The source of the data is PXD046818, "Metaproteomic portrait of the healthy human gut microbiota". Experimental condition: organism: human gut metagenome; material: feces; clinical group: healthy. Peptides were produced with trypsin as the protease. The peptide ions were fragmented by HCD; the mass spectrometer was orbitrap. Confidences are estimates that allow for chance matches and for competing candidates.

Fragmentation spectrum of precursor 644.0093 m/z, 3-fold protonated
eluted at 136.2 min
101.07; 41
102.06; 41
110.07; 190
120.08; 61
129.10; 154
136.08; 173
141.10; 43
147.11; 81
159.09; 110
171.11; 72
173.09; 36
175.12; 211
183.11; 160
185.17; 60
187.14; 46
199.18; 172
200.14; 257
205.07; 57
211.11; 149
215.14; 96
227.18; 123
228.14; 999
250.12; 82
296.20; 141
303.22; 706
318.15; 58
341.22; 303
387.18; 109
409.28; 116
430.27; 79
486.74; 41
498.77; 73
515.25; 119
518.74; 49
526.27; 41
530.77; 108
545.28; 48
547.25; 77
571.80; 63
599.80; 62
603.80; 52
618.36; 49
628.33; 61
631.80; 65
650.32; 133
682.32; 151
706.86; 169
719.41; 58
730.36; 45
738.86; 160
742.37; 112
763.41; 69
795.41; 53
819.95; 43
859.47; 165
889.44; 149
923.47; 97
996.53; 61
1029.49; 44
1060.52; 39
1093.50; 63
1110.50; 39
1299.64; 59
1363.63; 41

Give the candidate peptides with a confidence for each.
LNLIITSDHGM(ox)TTVDKR
Confidence: secure, 99%
Not ruled out: none

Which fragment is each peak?
175.12: y(1) | 303.22: y(2) | 618.36: y(5) | 719.41: y(6) | 923.47: y(8) | 1060.52: y(9) | 530.77: y(9)++ | 631.80: y(11)++ | 1363.63: y(12) | 682.32: y(12)++ | 738.86: y(13)++ | 795.41: y(14)++ | 228.14: b(2) | 341.22: b(3) | 859.47: y(8)-CH4SO | 996.53: y(9)-CH4SO | 498.77: y(9)-CH4SO++ | 599.80: y(11)-CH4SO++ | 1299.64: y(12)-CH4SO | 650.32: y(12)-CH4SO++ | 706.86: y(13)-CH4SO++ | 763.41: y(14)-CH4SO++ | 211.11: b(2)-NH3 | 200.14: a(2) | 187.14: internal IT-CO | 199.18: internal LI-CO | 205.07: internal GM(ox) | 215.14: internal IT | 227.18: internal LI | 110.07: H immonium

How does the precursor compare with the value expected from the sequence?
m/z calculated: 644.0069. Resulting error: +3.7 ppm.

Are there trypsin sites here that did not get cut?
1, namely after K16.

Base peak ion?
m/z 228.14 = b(2); the first 2 residues (LN), charge 1+.

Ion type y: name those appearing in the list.
y1, y2, y5, y6, y8, y9, y11, y12, y13 and y14.